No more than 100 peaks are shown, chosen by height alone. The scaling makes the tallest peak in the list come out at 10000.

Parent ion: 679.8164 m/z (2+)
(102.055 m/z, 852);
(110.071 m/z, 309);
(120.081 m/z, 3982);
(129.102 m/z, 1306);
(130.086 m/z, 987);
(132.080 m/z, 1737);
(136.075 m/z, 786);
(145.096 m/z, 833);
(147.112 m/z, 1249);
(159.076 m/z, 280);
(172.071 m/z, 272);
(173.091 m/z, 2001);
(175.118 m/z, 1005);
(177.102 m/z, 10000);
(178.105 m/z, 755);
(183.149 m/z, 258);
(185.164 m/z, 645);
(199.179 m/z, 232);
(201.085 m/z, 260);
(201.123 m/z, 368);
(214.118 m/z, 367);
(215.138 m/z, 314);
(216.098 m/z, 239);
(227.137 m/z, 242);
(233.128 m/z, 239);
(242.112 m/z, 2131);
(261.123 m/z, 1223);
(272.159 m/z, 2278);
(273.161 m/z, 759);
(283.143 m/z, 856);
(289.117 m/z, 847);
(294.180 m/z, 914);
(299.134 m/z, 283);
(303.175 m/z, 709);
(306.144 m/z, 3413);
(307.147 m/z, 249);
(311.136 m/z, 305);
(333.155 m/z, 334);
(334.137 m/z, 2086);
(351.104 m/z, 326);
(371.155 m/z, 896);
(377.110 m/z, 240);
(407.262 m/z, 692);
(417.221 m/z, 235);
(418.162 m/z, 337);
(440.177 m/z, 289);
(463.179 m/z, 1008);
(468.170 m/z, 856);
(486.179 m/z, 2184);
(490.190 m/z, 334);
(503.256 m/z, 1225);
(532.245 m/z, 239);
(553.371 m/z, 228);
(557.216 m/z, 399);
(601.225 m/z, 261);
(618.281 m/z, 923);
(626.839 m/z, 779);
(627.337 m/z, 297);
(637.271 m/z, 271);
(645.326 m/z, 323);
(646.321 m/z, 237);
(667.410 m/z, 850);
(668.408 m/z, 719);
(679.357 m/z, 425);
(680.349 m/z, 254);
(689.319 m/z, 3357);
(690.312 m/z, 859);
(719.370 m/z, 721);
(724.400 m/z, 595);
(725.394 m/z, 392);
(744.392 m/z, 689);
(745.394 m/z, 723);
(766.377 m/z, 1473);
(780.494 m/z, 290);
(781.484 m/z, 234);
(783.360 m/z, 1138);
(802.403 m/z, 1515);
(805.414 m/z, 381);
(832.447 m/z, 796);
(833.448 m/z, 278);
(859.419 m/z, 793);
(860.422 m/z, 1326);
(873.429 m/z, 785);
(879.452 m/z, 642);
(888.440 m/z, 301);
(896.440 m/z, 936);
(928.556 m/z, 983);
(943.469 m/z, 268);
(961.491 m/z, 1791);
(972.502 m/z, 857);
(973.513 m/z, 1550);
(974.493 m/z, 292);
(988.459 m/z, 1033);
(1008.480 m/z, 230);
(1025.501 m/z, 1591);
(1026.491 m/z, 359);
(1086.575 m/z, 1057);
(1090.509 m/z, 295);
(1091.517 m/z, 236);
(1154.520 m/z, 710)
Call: (+57.02)-FEELNM(+15.99)DLFK (very likely) or FE(+57.02)ELNM(+15.99)DLFK (long shot)
These differ only in where the modification sits.
Calculated mass: 1357.6224 Da | Share of listed intensity explained: 41% | Protein match: Luminal-binding protein 2 (bip2, Q8T869) | Residues: 330-339 | Protein's organism: Dictyostelium discoideum | Observed mass: 1357.618 Da
Assignments (top candidate): 177.102 -> a1, 120.081 -> imm. F, 306.144 -> a2, 334.137 -> b2, 961.491 -> y8-CH4SO, 1025.501 -> y8, 129.102 -> y1-H2O, 147.112 -> y1, 783.360 -> y6, 463.179 -> b3, 130.086 -> y1-NH3, 896.440 -> y7, 294.180 -> y2, 690.312 -> b5, 102.055 -> imm. E, 832.447 -> y7-CH4SO, 178.105 -> a1 iso1, 719.370 -> y6-CH4SO, 1154.520 -> y9, 407.262 -> y3, 490.190 -> int LNM(+15.99)D, 833.448 -> y7-CH4SO iso1, 307.147 -> a2 iso1, 377.110 -> int NM(+15.99)D, 1008.480 -> y8-NH3

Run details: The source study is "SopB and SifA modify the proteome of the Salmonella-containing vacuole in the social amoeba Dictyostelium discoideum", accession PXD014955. The study's record names Dictyostelium discoideum and Salmonella enterica subsp. enterica serovar Typhimurium str. 14028S. Conditions of this sample: fraction: gel slice 4. Protease used: trypsin. Instrument: Q Exactive, HCD.